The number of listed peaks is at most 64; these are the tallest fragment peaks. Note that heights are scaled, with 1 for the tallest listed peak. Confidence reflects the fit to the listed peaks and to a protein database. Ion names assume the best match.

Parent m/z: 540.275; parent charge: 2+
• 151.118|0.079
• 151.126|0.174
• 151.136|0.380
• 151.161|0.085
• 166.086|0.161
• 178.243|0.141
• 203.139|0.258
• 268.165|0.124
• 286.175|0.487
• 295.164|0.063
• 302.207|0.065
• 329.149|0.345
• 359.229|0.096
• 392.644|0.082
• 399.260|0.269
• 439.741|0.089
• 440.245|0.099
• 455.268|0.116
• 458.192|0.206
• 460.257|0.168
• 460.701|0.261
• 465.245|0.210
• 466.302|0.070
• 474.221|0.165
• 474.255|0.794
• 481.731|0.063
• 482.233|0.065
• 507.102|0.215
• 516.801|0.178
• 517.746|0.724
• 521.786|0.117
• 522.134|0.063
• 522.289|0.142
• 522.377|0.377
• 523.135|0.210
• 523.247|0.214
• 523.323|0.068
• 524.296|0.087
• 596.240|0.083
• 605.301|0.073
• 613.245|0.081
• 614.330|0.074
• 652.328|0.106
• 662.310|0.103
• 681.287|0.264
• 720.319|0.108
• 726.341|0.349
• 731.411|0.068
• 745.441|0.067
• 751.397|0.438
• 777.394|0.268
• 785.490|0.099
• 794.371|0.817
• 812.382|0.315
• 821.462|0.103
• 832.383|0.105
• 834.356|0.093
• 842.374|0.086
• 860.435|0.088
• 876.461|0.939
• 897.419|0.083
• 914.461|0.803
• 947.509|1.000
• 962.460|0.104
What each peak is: 166.086: y1 +F | 329.149: y2 +Y | 812.382: y7 | 268.165: b3 +APV | 652.328: b7 | 751.397: b8 +V | 914.461: b9 +Y | 794.371: y7-H2O
First choice: APVPTGEVYF - 90%
Chemical formula: C52H74N10O15 | Calculated monoisotopic mass: 1078.5335 Da | Matched intensity: 22% | Bond coverage: 4 of 9 | Source protein: Calnexin (CANX, P27824) | Taxon: Homo sapiens | Stretches of unproven order: A1-V3, P4-E7

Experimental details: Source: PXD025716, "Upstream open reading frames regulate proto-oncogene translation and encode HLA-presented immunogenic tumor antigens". The sample was obtained from Homo sapiens. Experimental condition: material: CD34-enriched hematopoietic progenitor cells from mobilized blood; clinical group: benign (no hematological malignancy); extract: HLA class I peptides (W6/32 immunoaffinity); method: nano-LC-MS/MS, Orbitrap Fusion Lumos, CID, positive. No digest: the peptides were measured without adding a protease. These are CID spectra.